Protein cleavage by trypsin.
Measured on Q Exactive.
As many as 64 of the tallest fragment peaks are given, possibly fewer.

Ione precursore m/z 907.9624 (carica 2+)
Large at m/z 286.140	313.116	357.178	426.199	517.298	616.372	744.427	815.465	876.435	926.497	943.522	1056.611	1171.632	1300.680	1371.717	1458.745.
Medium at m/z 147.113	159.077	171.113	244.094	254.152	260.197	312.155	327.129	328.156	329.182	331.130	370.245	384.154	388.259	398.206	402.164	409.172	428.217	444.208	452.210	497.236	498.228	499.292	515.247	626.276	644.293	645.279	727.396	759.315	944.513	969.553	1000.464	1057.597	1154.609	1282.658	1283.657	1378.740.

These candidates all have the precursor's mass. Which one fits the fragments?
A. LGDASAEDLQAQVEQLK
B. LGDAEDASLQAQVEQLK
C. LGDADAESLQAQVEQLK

A, i.e. LGDASAEDLQAQVEQLK. The b and y ion matches total 21 for A, 15 for B and 15 for C.

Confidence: firm
What each peak is: 147.113 y1+ +K, 260.197 y2+ +L, 388.259 y3+ +Q, 517.298 y4+ +E, 616.372 y5+ +V, 744.427 y6+ +Q, 815.465 y7+ +A, 943.522 y8+ +Q, 1056.611 y9+ +L, 1171.632 y10+ +D, 1300.680 y11+ +E, 1371.717 y12+ +A, 1458.745 y13+ +S, 171.113 b2+ +LG, 286.140 b3+ +D, 357.178 b4+ +A, 444.208 b5+ +S, 515.247 b6+ +A, 644.293 b7+ +E, 759.315 b8+ +D, 1000.464 b10+ +LQ, 370.245 y3-H2O+, 499.292 y4-H2O+, 727.396 y6-NH3+, 926.497 y8-NH3+, 1154.609 y10-NH3+, 1282.658 y11-H2O+, 1283.657 y11-NH3+, 426.199 b5-H2O+, 497.236 b6-H2O+, 626.276 b7-H2O+, 329.182 a4+, 159.077 internal-AS, 244.094 internal-GDA, 428.217 internal-DLQA